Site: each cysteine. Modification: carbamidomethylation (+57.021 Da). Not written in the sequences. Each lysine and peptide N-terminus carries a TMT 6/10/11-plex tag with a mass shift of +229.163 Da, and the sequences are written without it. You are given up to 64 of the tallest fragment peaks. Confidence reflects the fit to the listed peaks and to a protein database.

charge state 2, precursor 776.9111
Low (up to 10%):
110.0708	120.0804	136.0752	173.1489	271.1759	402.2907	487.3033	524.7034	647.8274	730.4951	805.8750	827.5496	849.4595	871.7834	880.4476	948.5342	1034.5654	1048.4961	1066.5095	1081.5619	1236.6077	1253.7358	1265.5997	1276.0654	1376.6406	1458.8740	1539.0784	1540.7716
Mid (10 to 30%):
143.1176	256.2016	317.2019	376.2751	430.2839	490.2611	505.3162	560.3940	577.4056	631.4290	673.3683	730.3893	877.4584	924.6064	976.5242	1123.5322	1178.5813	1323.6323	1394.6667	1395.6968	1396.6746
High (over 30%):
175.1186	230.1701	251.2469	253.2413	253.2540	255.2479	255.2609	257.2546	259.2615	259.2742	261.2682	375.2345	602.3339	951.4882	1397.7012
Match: SLGN[+0.9840]AGFVSN[+0.9840]SIR
Match confidence: 99%
Other contenders: none close
Mods: deamidation on N4 and deamidation on N10; Cleavages seen: 12 of 12; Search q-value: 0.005; From protein: Vitellogenin domain-containing protein (MGAL_10B018460, A0A8B6HK88); Observed mass: 1551.808 Da
Marked peaks: [(375.2345, "y3"), (951.4882, "y9"), (230.1701, "intact tag"), (602.3339, "b4"), (175.1186, "y1"), (1178.5813, "b10"), (877.4584, "b7"), (317.2019, "b1"), (490.2611, "y4"), (673.3683, "b5"), (976.5242, "b8"), (1123.5322, "y11"), (730.3893, "b6"), (430.2839, "b2"), (849.4595, "a7"), (120.0804, "F immonium"), (402.2907, "a2"), (1265.5997, "b11"), (1236.6077, "y12"), (1048.4961, "y10-H2O"), (487.3033, "b3"), (1066.5095, "y10"), (948.5342, "a8"), (880.4476, "y8"), (271.1759, "y2-NH3")]

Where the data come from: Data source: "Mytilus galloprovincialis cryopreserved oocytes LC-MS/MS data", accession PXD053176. Sample source (organism): Mytilus galloprovincialis. The peptides result from digestion with trypsin. Instrument: LTQ Orbitrap Elite.